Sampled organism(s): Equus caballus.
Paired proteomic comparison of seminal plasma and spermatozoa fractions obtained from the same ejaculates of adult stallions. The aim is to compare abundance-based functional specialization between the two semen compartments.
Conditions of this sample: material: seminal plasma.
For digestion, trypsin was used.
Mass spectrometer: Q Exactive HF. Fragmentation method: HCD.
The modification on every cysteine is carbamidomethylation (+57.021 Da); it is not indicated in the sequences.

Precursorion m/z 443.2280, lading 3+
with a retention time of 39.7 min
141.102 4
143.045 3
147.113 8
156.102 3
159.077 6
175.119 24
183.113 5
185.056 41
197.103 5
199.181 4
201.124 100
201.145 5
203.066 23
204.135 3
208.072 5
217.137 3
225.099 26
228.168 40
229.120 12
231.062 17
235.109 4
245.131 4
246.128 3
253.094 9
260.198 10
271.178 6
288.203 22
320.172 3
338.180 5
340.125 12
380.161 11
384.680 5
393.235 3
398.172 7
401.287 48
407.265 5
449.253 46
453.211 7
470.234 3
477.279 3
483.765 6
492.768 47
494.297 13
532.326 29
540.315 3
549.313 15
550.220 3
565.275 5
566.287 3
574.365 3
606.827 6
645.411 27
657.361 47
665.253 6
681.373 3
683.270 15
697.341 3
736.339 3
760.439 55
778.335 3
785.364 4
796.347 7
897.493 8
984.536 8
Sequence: DDISHDLMLLR
Conf.: very strong
Molecular formula: C56H94N16O19S | Mass error: +1.5 ppm | Matched intensity: 71% | Backbone bonds with an ion: 10 of 10 | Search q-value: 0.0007 | Protein: Kallikrein-1E2 (KLK1E2, Q6H321) | Protein positions: 115-125 | Protein's organism: Equus caballus | Specificity: one end was not made by the enzyme
Identified fragments:
141.102 4 <?>
143.045 3 <?>
147.113 8 <?>
156.102 3 <?>
159.077 6 <?>
175.119 24 <y1>
183.113 5 <internal-IS-H2O>
185.056 41 <?>
197.103 5 <internal-SH-CO>
199.181 4 <?>
201.124 100 <internal-IS>
201.145 5 <y3++>
203.066 23 <a2>
204.135 3 <?>
208.072 5 <?>
217.137 3 <internal-LM-CO>
225.099 26 <internal-SH>
228.168 40 <?>
229.120 12 <internal-DI>
231.062 17 <b2>
235.109 4 <?>
245.131 4 <internal-LM>
246.128 3 <?>
253.094 9 <internal-HD>
260.198 10 <?>
271.178 6 <y2-NH3>
288.203 22 <y2>
320.172 3 <internal-ISH-H2O>
338.180 5 <internal-ISH>
340.125 12 <internal-SHD>
380.161 11 <?>
384.680 5 <?>
393.235 3 <?>
398.172 7 <?>
401.287 48 <y3>
407.265 5 <?>
449.253 46 <y7++>
453.211 7 <internal-DISH>
470.234 3 <?>
477.279 3 <?>
483.765 6 <y8-H2O++>
492.768 47 <y8++>
494.297 13 <?>
532.326 29 <y4>
540.315 3 <?>
549.313 15 <y9++>
550.220 3 <b5-H2O>
565.275 5 <?>
566.287 3 <?>
574.365 3 <?>
606.827 6 <y10++>
645.411 27 <y5>
657.361 47 <?>
665.253 6 <b6-H2O>
681.373 3 <?>
683.270 15 <b6>
697.341 3 <?>
736.339 3 <?>
760.439 55 <y6>
778.335 3 <b7-H2O>
785.364 4 <?>
796.347 7 <b7>
897.493 8 <y7>
984.536 8 <y8>